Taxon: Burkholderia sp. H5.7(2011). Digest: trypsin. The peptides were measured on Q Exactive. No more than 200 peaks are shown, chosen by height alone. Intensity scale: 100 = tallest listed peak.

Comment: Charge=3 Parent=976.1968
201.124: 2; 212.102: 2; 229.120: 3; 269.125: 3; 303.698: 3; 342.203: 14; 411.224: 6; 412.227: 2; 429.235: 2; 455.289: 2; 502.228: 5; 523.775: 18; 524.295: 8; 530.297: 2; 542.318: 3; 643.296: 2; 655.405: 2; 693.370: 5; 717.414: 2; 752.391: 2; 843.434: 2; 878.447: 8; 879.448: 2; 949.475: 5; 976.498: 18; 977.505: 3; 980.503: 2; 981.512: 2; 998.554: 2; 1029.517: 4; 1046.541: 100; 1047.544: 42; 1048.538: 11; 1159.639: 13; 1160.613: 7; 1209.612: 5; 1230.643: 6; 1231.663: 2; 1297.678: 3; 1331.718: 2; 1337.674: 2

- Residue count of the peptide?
  The peptide has 28 residues.

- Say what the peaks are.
  201.124  a2
229.120  b2
342.203  b3
411.224  y6++
429.235  internal-DLLS
455.289  b4
523.775  y9++
530.297  y4
542.318  b5
655.405  b6
693.370  y5
878.447  y7
879.448  y7 M+1
949.475  y8
981.512  b10-NH3
998.554  b10
1029.517  y9-NH3
1046.541  y9
1047.544  y9 M+1
1048.538  y9 M+2
1159.639  y10
1230.643  y11
1297.678  b13
1331.718  y12

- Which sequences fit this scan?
  IDLLSLTNGALADLGQTALPAGQYQQVR, probability 0.99

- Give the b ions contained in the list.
  b2, b3, b4, b5, b6, b10 and b13.